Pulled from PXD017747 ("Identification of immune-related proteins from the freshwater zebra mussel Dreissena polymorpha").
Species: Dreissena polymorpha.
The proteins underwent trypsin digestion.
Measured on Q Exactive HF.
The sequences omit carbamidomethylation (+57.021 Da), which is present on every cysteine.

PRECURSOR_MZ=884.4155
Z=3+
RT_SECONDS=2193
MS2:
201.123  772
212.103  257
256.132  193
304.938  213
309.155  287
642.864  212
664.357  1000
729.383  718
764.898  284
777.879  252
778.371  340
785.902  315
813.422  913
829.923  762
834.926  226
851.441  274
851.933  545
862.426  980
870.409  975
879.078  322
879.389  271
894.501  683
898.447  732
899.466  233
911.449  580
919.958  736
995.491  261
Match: no reliable match